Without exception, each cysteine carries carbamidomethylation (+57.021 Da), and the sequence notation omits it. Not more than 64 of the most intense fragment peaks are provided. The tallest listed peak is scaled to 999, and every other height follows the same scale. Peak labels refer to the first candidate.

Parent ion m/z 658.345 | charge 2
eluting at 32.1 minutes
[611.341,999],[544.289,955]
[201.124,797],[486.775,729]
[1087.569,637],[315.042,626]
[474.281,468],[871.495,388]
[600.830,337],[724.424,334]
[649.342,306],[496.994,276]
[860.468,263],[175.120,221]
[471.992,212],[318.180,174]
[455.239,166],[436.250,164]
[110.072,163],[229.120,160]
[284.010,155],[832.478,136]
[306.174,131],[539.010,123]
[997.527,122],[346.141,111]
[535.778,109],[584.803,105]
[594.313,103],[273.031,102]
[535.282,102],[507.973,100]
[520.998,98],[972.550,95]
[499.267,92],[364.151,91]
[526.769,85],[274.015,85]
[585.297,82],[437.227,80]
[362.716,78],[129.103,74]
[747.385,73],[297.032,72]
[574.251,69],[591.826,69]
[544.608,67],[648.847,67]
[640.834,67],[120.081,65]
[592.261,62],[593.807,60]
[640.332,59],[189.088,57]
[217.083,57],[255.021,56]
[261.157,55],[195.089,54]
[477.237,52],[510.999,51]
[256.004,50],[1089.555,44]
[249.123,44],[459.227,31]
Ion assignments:
110.072 → immonium H
120.081 → immonium F
175.120 → y1
189.088 → int N(deam)T-CO
195.089 → int HG
201.124 → a2
217.083 → int N(deam)T
229.120 → b2
249.123 → int TF
306.174 → y5++
346.141 → int N(deam)TF-H2O
362.716 → y6++
364.151 → int N(deam)TF
436.250 → y7++
437.227 → int HGNK
455.239 → int FIHG
474.281 → y4
477.237 → int IN(deam)TF
486.775 → y8++
499.267 → int TFIH
535.282 → y9-H2O++
535.778 → y9-NH3++
544.289 → y9++
574.251 → b5-H2O
591.826 → y10-H2O++
592.261 → b5
594.313 → y5-NH3
600.830 → y10++
611.341 → y5
649.342 → precursor-H2O++
724.424 → y6
871.495 → y7
972.550 → y8
1087.569 → y9
Potential peptides:
* DIN(deam)TFIHGNKR | 0.99
PTMs: deamidation on N3
Elemental formula: C57H90N18O18
Monoisotopic mass: 1314.6680 Da
Intensity explained: 70%
Bonds covered: 8 of 10
From protein: Angiogenin (ANG, P03950)
Residues the ladder does not order: G8-K10

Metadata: Taxon: Homo sapiens. The protease here was trypsin. Method used for fragmentation: HCD.